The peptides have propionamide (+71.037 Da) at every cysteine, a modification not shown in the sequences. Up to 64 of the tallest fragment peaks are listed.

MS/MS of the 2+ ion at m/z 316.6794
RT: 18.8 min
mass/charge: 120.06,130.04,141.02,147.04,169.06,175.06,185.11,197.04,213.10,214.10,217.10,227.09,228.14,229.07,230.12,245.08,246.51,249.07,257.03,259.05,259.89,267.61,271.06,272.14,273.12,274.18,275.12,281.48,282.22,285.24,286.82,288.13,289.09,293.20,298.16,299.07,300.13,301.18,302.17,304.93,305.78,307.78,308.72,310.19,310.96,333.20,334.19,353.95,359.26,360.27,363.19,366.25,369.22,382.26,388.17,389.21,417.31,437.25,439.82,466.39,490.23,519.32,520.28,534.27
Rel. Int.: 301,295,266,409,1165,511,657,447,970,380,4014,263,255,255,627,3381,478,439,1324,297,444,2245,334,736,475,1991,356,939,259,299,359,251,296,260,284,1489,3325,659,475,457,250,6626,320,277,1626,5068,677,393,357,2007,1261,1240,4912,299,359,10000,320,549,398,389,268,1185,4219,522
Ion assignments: none
Sequences that fit: no confident match

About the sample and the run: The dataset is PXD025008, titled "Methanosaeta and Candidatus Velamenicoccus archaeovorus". Recorded for this sample: run type: fraction series; organism: Methanosaeta and Candidatus Velamenicoccus archaeovorus (enrichment culture); material: cells; medium: methanogenic medium with limonene as carbon source; extract: 10 000 S pellet (10kS cells); fraction: gel slice 10. Digested with trypsin. Mass spectrometer: LTQ Orbitrap Velos. Fragmentation method: CID. The fragment scans are low resolution (about ±0.5 m/z).